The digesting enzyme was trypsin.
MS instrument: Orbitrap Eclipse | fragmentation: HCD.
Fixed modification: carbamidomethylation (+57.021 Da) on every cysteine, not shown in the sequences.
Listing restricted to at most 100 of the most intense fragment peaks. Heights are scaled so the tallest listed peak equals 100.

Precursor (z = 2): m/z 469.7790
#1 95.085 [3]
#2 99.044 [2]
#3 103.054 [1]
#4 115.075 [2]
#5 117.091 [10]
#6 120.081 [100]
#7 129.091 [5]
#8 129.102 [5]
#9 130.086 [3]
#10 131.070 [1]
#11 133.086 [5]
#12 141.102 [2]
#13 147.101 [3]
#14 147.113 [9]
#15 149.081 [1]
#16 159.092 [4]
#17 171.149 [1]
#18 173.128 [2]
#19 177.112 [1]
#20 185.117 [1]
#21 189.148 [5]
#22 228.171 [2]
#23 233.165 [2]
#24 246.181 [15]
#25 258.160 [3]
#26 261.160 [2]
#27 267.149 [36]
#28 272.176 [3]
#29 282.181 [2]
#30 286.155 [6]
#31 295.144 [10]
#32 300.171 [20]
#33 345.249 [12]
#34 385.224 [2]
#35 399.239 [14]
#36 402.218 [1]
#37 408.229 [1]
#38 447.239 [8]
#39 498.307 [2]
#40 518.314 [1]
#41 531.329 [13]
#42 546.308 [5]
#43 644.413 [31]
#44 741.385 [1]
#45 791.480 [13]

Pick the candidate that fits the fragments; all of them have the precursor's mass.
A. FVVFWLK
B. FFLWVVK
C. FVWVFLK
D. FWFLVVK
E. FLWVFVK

Option B. Matched b and y fragment ions: 2 for A, 8 for B, 2 for C, 4 for D and 6 for E.

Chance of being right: 99%
Labelled peaks: y1 147.113 | y2 246.181 | y3 345.249 | y4 531.329 | y5 644.413 | y6 791.480 | b2 295.144 | b3 408.229 | y1-H2O 129.102 | y1-NH3 130.086 | y2-H2O 228.171 | a2 267.149 | internal FL-CO 233.165 | internal WV-CO 258.160 | internal FL 261.160 | internal LW-CO 272.176 | internal WV 286.155 | internal LW 300.171 | internal WVV 385.224 | internal LWV 399.239 | internal FLW 447.239 | internal LWVV 498.307 | internal FLWV 546.308 | immonium F 120.081 | immonium W 159.092